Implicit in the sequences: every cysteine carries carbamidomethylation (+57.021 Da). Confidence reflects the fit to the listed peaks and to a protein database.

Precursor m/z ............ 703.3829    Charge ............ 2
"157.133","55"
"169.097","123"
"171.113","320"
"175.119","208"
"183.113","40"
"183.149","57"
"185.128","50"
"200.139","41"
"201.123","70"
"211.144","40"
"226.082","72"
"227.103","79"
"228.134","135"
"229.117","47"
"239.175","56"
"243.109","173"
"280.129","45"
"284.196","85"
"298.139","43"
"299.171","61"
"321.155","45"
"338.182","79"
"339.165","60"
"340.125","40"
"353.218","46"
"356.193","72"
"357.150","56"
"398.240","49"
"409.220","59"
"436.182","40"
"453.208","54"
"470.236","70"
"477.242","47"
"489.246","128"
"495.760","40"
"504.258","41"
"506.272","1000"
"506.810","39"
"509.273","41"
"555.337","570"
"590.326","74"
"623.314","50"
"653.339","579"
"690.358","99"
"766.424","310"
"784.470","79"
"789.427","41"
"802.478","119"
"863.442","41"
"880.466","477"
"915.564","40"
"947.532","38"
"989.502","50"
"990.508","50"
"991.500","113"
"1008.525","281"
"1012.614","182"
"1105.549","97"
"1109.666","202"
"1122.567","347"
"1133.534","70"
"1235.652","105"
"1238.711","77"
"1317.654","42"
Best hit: VALNQNLFPAYR
Confidence in the match: high
Backbone bonds with an ion: 10 of 11
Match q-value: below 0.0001
Organism: Ruegeria pomeroyi
Neutral mass: 1404.751 Da
What each peak is: y4 at 506.272, y5 at 653.339, y7 at 880.466, y9 at 1122.567, b2 at 171.113, y6 at 766.424, y8 at 1008.525, y1 at 175.119, int. NQ at 243.109, int. LN at 228.134, y4-NH3 at 489.246, int. PA at 169.097, y8-NH3 at 991.500, y10 at 1235.652, y9-NH3 at 1105.549, b3 at 284.196, y2 at 338.182, int. LNQ at 356.193, int. LNQN at 470.236, int. ALN at 299.171, y3 at 409.220, int. NQN at 357.150, int. AL-CO at 157.133, int. AL at 185.128, b6-NH3 at 623.314, b4 at 398.240, y2-NH3 at 321.155, b5-NH3 at 509.273, int. LN-CO at 200.139, y7-NH3 at 863.442

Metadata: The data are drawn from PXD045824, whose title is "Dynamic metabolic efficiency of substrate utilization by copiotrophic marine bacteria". The study covers Alteromonas macleodii and Ruegeria pomeroyi DSS-3. Sample conditions: strain: DSS-3; material: cells; medium: glucose + acetate. Proteolysis: trypsin. The instrument was Orbitrap Fusion.